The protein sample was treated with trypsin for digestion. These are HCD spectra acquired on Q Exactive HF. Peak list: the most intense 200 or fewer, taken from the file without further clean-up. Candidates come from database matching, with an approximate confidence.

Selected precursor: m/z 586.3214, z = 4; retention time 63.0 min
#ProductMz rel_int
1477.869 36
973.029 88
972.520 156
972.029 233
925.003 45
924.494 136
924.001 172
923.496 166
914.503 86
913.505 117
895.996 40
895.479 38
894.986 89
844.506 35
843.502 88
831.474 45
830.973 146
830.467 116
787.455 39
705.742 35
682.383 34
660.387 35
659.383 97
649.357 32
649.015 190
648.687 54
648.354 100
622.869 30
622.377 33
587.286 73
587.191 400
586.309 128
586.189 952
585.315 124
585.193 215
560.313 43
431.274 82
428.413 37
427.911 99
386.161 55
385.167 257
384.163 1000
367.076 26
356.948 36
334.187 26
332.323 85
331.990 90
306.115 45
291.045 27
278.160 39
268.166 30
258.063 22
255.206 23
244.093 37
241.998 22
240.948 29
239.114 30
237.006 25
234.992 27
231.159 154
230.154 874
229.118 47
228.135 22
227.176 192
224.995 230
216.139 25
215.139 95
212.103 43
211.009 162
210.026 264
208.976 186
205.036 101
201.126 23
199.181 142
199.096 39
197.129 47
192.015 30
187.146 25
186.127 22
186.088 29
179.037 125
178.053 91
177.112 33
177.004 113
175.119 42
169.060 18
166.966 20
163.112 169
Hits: {"ITANPGESTLDRMIALVEGAKR": "99%"}
PTMs: none
Formula: C99H172N30O33S
Monoisotopic mass: 2341.2424 Da
Precursor error: +6.0 ppm
Intensity explained: 18%
Observed mass: 2341.256 Da
Residues the ladder does not order: I1-T2, A3-N4, S8-D11, R12-I14, A15-L16, G19-K21
Assignments: 175.12 y1+ | 187.15 a2+ | 197.13 b2-H2O+ | 215.14 b2+ | 216.14 y4++ | 268.17 b3-H2O+ | 431.27 y4+ | 560.31 y5+ | 622.38 y11++ | 648.35 y18+++ | 648.69 y18+++ iso1 | 659.38 y6+ | 660.39 y6+ iso1 | 830.47 y15++ | 830.97 y15++ iso1 | 831.47 y15++ iso2 | 843.50 y8+ | 844.51 y8+ iso1 | 894.99 y16++ | 923.50 y17++ | 924.00 y17++ iso1 | 972.03 y18++